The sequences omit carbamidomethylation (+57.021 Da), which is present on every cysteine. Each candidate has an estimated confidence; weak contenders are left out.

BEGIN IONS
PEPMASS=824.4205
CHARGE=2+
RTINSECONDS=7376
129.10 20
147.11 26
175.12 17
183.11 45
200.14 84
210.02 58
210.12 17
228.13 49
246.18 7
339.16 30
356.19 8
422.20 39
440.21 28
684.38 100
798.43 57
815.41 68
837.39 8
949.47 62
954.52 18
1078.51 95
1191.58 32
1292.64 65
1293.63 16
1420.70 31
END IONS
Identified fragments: y1 = 147.11 | y2 = 246.18 | y8 = 949.47 | y9 = 1078.51 | y11 = 1292.64 | y12 = 1420.70 | b2 = 228.13 | b3 = 356.19 | y1-H2O = 129.10 | b2-H2O = 210.12 | b3-NH3 = 339.16 | b4-NH3 = 440.21 | a2 = 200.14 | precursor-H2O 2+ = 815.41
Peptide candidates:
* QVQTLESDQEMLVK (confidence 90%)
Modifications: none | Precursor mass error: +4.8 ppm | Matched intensity: 60% | Backbone bonds with an ion: 6 of 13 | Taxon: Pseudomonas putida | Precursor neutral mass: 1646.826 Da

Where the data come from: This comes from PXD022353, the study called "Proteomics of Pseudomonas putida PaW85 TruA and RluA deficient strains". Biological source: Pseudomonas putida KT2440. The sample: strain: PaW85 (KT2440 isogenic); material: whole cells; genotype: wild type; medium: M9 glucose + casamino acids; time: mid-log phase. The enzyme used for digestion was trypsin. Recorded on LTQ Orbitrap XL.